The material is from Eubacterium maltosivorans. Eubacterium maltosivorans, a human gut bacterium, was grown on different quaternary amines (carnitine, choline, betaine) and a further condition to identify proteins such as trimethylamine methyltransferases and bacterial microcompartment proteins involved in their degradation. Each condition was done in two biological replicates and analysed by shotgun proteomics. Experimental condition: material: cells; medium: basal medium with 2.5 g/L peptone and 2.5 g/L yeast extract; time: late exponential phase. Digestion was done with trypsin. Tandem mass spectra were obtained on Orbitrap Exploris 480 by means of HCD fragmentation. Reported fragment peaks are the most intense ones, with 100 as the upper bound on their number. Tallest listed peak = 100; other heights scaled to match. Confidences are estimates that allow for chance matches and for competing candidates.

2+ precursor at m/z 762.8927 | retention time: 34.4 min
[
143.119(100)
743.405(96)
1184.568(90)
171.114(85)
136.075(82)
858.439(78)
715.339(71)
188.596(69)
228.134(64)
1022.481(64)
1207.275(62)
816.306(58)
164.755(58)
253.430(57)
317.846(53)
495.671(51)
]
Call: AVGLYYDAPELWK (confidence 0.90)
PTMs: none
Elemental formula: C74H105N15O20
Intensity explained: 52%
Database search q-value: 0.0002
Organism: Eubacterium maltosivorans
Observed mass: 1523.771 Da
Order taken from the database: A1-V2, A8-K13
Interpreted peaks:
743.405  y6
858.439  y7
1184.568  y9
171.114  b2
228.134  b3
143.119  a2
136.075  immonium Y